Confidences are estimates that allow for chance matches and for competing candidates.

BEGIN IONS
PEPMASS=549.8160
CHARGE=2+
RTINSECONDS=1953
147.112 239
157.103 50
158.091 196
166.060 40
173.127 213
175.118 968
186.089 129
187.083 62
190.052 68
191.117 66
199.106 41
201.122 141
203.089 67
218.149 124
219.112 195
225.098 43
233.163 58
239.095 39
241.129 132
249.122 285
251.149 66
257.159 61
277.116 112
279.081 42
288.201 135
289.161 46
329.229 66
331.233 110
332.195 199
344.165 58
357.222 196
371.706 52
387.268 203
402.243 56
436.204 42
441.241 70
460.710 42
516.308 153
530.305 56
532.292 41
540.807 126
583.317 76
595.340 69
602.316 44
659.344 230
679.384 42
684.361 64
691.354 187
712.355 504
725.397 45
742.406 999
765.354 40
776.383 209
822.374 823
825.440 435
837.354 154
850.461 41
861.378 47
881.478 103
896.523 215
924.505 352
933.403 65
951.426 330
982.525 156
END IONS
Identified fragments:
| m/z | ion |
|---|---|
| 158.091 | y1-NH3 |
| 173.127 | a2 |
| 175.118 | y1 |
| 201.122 | b2 |
| 257.159 | y2-NH3 |
| 329.229 | a3 |
| 357.222 | b3 |
| 371.706 | y6(2+) |
| 387.268 | y3 |
| 441.241 | y7-NH3(2+) |
| 516.308 | y4 |
| 540.807 | p-H2O(2+) |
| 583.317 | b5 |
| 684.361 | a6 |
| 712.355 | b6 |
| 742.406 | y6 |
| 825.440 | b7 |
| 881.478 | y7-NH3 |
| 924.505 | b8 |
| 982.525 | y8-NH3 |
Plausible peptides:
1) VTRPEELVR, 99%
Monoisotopic mass: 1097.6193 Da; Mass error: -1.7 ppm; Matched intensity: 50%; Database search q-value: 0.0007; Observed mass: 1097.617 Da; Order not fixed by the main ion series: V1-T2, P4-E5

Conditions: Sample origin: Arabidopsis thaliana. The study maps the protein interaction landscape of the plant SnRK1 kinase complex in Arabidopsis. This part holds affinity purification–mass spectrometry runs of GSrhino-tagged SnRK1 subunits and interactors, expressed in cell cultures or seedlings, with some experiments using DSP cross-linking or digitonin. Protein cleavage by trypsin.